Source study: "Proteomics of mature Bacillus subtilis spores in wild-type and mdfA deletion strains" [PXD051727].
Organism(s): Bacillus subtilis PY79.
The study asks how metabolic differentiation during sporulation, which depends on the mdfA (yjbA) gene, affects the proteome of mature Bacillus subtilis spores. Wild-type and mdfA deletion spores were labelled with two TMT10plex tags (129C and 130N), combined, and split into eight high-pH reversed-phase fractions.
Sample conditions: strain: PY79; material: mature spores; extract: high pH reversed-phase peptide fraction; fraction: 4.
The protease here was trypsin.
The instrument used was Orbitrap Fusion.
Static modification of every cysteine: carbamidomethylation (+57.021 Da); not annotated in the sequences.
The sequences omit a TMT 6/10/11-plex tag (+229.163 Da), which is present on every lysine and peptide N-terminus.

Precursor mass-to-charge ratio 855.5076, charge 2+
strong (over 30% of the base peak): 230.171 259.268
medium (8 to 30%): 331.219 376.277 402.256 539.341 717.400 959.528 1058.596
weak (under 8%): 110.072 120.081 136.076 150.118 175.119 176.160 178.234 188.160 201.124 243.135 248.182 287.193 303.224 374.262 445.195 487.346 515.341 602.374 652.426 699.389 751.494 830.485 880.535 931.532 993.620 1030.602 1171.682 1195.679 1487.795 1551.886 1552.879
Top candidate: TALSDIEVIYK (confidence 99%)
Modified residues: only the fixed ones; Chemical formula: C73[13C]8H134N14[15N]2O23; Theoretical neutral mass: 1709.0017 Da; Error: -0.6 ppm; Bond coverage: 10 of 10; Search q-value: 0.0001; Precursor neutral mass: 1709.001 Da
What each peak is: whole tag 230.171, b5 717.400, b7 959.528, b2 402.256, y1 376.277, y2 539.341, b8 1058.596, b1 331.219, y3 652.426, b6 830.485, b3 515.341, y4 751.494, a1 303.224, b4 602.374, a2 374.262, y5 880.535, imm(Y) 136.076, y6 993.620, a7 931.532, b9 1171.682, a3 487.346, y8 1195.679, a8 1030.602, SDIE internal 445.195, LS internal 201.124, b5-H2O 699.389, IE internal 243.135